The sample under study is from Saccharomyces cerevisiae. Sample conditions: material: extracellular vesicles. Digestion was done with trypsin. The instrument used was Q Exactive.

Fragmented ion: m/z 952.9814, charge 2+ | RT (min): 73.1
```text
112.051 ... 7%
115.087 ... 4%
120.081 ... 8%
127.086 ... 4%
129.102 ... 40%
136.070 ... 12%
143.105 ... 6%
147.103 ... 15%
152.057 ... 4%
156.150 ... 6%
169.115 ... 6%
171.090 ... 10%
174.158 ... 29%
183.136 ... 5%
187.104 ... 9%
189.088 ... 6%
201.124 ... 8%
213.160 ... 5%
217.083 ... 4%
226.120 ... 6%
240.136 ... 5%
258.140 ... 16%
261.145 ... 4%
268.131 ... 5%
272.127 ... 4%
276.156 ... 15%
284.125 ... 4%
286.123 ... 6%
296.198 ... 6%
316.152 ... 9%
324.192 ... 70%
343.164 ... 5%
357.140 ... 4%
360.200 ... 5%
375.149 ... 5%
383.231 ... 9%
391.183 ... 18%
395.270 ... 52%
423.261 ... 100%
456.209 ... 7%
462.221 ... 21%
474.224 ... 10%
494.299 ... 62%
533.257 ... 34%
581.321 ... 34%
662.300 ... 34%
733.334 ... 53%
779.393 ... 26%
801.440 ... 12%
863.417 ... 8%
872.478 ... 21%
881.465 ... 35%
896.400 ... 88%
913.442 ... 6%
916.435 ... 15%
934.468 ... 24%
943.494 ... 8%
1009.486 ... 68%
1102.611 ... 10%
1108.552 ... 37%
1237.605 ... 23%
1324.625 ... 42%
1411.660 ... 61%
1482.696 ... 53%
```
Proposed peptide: [-17.0265]-QVLVASSEVLYAEAADEK
Confidence in the match: 99%
Mods: cyclisation to pyroglutamate on the N-terminus | Formula: C84H133N19O31 | Theoretical neutral mass: 1903.9415 Da | Bond coverage: 14 of 17 | Neutral mass: 1903.948 Da | Residues the ladder does not order: Q1-L3, E17-K18
What each peak is: 129.102: y1-H2O, 189.088: internal SE-CO, 213.160: internal VL, 217.083: internal SE, 272.127: internal AEA, 276.156: y2, 296.198: a3, 316.152: internal SEV, 324.192: b3, 343.164: internal AEAA, 375.149: internal ASSE, 391.183: y3, 423.261: b4, 462.221: y4, 494.299: b5, 533.257: y5, 662.300: y6, 733.334: y7, 779.393: b8-H2O, 896.400: y8, 1009.486: y9, 1108.552: y10, 1237.605: y11, 1324.625: y12, 1411.660: y13, 1482.696: y14